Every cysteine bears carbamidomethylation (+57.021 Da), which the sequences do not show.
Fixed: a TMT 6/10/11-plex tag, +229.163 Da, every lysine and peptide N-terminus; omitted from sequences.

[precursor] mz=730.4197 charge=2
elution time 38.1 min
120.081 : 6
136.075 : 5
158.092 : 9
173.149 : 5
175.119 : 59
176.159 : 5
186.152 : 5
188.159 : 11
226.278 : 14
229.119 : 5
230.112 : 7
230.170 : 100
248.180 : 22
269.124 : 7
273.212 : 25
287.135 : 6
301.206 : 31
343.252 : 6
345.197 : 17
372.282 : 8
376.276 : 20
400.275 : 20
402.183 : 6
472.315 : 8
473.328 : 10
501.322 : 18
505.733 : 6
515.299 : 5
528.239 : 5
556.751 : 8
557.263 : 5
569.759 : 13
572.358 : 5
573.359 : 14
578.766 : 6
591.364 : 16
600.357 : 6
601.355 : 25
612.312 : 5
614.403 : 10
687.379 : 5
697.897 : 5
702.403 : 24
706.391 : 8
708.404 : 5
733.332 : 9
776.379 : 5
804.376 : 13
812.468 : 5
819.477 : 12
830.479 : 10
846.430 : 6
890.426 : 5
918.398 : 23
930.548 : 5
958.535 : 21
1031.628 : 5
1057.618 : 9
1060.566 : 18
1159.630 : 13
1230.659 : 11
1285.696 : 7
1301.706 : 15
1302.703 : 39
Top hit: AVTLDTQVVER, 99%
Elemental formula: C60[13C]4H111N16[15N]O21
From protein: Protein SERAC1 (SERAC1, Q96JX3)
Position in protein: 58-68
Observed mass: 1458.825 Da
Order not fixed by the main ion series: D5-T6, V8-E10
Fragment assignments:
* 175.119 = y1
* 846.430 = y7
* 1060.566 = y9
* 1159.630 = y10
* 301.206 = b1
* 400.275 = b2
* 501.322 = b3
* 614.403 = b4
* 830.479 = b6
* 958.535 = b7
* 158.092 = y1-NH3
* 287.135 = y2-NH3
* 812.468 = b6-H2O
* 273.212 = a1
* 372.282 = a2
* 473.328 = a3
* 930.548 = a7
* 230.170 = cleaved tag

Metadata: The sample is from Homo sapiens. Conditions of this sample: strain: SaOS-2; material: osteosarcoma cells; tmt mix: MST4 overexpression and empty vector control, three replicates each. Enzymatic digestion was performed using trypsin. Fragment spectra were generated by HCD and measured on Orbitrap Fusion.